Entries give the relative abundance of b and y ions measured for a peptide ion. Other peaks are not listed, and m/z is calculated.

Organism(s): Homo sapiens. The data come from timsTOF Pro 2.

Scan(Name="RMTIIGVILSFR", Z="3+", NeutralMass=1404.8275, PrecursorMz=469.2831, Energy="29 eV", peak_mz=[389.1966, 409.2194, 502.2806, 522.3035, 615.3647, 635.3875, 672.3862, 771.4545, 791.4774, 884.5386], relInt=[311, 999, 449, 341, 60, 682, 784, 180, 616, 281], assignment=["b(3)", "y(3)", "b(4)", "y(4)", "b(5)", "y(5)", "b(6)", "b(7)", "y(7)", "b(8)"])

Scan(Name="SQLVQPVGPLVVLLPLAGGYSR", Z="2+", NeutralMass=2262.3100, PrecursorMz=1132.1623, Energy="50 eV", peak_mz=[216.0979, 329.1819, 428.2504, 539.2573, 556.3090, 653.3617, 723.3784, 752.4301, 809.4516, 820.4312, 906.5043, 933.5153, 1046.5994, 1118.6569, 1145.6677, 1217.7252, 1244.7361, 1443.8933, 1454.8729], relInt=[682, 880, 999, 880, 969, 188, 406, 613, 860, 791, 89, 583, 880, 287, 475, 534, 247, 514, 435], assignment=["b(2)", "b(3)", "b(4)", "y(5)", "b(5)", "b(6)", "y(7)", "b(7)", "b(8)", "y(8)", "b(9)", "y(9)", "y(10)", "b(11)", "y(11)", "b(12)", "y(12)", "b(14)", "y(14)"])

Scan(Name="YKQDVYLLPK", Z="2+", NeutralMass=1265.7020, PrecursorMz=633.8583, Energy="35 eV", peak_mz=[244.1656, 292.1656, 420.2242, 535.2511, 633.3970, 634.3195, 732.4655, 797.3828, 847.4924, 910.4669, 975.5510, 1023.5510], relInt=[681, 999, 409, 471, 187, 272, 284, 477, 346, 471, 783, 585], assignment=["y(2)", "b(2)", "b(3)", "b(4)", "y(5)", "b(5)", "y(6)", "b(6)", "y(7)", "b(7)", "y(8)", "b(8)"])

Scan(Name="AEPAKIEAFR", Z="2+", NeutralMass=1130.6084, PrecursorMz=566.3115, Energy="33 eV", peak_mz=[522.2671, 635.3511, 763.4461, 834.4832, 931.5359, 957.5040], relInt=[941, 848, 651, 999, 465, 895], assignment=["y(4)", "y(5)", "y(6)", "y(7)", "y(8)", "b(9)"])

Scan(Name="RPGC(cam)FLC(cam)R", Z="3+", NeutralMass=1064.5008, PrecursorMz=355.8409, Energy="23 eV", peak_mz=[254.1611, 311.1826, 335.1496, 448.2337, 471.2133, 595.3021, 618.2817, 812.3542], relInt=[394, 681, 999, 779, 560, 674, 484, 643], assignment=["b(2)", "b(3)", "y(2)", "y(3)", "b(4)", "y(4)", "b(5)", "y(6)"])

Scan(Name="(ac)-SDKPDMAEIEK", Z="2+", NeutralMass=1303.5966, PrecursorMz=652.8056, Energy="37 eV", peak_mz=[518.2820, 585.2515, 589.3192, 720.3597, 787.3291, 835.3866, 916.3717, 932.4393, 1060.5343], relInt=[612, 560, 897, 918, 673, 938, 571, 999, 550], assignment=["y(4)", "b(5)", "y(5)", "y(6)", "b(7)", "y(7)", "b(8)", "y(8)", "y(9)"])